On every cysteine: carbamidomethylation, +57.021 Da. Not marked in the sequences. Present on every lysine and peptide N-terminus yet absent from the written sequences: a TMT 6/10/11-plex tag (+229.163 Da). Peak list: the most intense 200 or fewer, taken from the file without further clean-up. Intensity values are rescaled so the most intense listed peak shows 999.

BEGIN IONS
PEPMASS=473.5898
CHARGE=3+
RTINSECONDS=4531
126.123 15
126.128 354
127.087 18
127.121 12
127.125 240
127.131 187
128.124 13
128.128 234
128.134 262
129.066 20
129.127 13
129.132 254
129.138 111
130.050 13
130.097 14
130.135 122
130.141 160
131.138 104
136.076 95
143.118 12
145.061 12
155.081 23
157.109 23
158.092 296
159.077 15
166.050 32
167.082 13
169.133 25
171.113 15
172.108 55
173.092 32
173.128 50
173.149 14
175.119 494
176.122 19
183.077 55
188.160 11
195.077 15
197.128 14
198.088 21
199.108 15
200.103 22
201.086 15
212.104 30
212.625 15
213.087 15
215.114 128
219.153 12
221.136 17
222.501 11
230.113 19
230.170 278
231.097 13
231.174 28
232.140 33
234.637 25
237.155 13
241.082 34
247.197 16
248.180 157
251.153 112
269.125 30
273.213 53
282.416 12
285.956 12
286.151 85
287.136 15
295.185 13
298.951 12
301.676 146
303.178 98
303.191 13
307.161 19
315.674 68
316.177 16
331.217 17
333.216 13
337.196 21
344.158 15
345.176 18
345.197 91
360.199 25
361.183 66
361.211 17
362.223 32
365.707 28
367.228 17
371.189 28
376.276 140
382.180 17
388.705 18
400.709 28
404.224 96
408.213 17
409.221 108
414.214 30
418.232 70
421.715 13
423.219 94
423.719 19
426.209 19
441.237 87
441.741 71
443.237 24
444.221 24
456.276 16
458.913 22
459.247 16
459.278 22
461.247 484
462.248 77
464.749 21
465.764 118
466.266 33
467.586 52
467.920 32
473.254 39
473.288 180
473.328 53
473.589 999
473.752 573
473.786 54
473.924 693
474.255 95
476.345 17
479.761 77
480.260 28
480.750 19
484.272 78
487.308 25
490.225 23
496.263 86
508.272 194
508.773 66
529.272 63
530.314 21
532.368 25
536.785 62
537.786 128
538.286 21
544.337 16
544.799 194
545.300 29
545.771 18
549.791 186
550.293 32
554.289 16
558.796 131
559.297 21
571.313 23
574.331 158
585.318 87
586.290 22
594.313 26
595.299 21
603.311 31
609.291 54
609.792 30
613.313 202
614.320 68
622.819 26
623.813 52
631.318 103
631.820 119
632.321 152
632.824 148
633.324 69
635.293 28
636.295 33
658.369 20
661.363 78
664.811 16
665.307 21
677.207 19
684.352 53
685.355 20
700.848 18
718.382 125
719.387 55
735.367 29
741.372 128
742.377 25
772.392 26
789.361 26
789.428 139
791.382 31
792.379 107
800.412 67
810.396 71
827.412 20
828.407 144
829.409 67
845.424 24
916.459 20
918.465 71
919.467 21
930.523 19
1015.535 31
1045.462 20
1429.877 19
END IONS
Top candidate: DREAGSLGTAGR
Chance of being right: 0.99
Calculated mass: 1417.7476 Da; Mass error: -0.1 ppm; Backbone bonds with an ion: 11 of 11; Species: Homo sapiens; Precursor neutral mass: 1417.748 Da
Annotated peaks:
126.123  reporter ion
126.128  reporter ion
127.121  reporter ion
127.125  reporter ion
127.131  reporter ion
128.124  reporter ion
128.128  reporter ion
128.134  reporter ion
129.066  int(AG)
129.127  reporter ion
129.132  reporter ion
129.138  reporter ion
130.135  reporter ion
130.141  reporter ion
131.138  reporter ion
143.118  int(LG-CO)
145.061  int(GS)
155.081  int(TA-H2O)
157.109  y1-H2O
158.092  y1-NH3
159.077  int(GT)
171.113  int(LG)
173.092  int(TA)
175.119  y1
176.122  y1 iso1
183.077  int(EA-H2O)
201.086  int(EA)
212.104  int(GTA-H2O)
215.114  y2-NH3
230.113  int(GTA)
230.170  whole tag
231.174  whole tag iso1
232.140  y2
251.153  b2²⁺
286.151  y3-NH3
287.136  int(GTAG)
303.178  y3
307.161  b3-NH3²⁺
315.674  b3²⁺
316.177  b3²⁺ iso1
345.197  b1
371.189  b5-NH3²⁺
404.224  y4
414.214  b6-H2O²⁺
423.219  b6²⁺
423.719  b6²⁺ iso1
443.237  y5-H2O
444.221  y5-NH3
461.247  y5
462.248  y5 iso1
467.586  precursor-H2O³⁺
467.920  precursor-H2O³⁺ iso1
473.589  precursor³⁺
473.924  precursor³⁺ iso1
474.255  precursor³⁺ iso2
479.761  b7²⁺
480.260  b7²⁺ iso1
484.272  b2-NH3
508.272  b8²⁺
508.773  b8²⁺ iso1
529.272  y11-NH3²⁺
537.786  y11²⁺
538.286  y11²⁺ iso1
549.791  b9-H2O²⁺
550.293  b9-H2O²⁺ iso1
558.796  b9²⁺
559.297  b9²⁺ iso1
574.331  y6
594.313  b10²⁺
613.313  b3-NH3
614.320  b3-NH3 iso1
661.363  y7
684.352  b4-NH3
685.355  b4-NH3 iso1
718.382  y8
719.387  y8 iso1
741.372  b5-NH3
742.377  b5-NH3 iso1
772.392  y9-NH3
789.428  y9
828.407  b6-NH3
829.409  b6-NH3 iso1
845.424  b6
918.465  y10
919.467  y10 iso1
1015.535  b8

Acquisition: Sample: Homo sapiens. Conditions of this sample: material: lung tissue; clinical group: never-smoker lung adenocarcinoma without EGFR or ALK alteration; extract: tryptic peptides, high-pH reversed-phase fraction, global proteome; fraction: 13. For digestion, trypsin was used. The mass spectrometer used was Q Exactive, with HCD as the fragmentation method.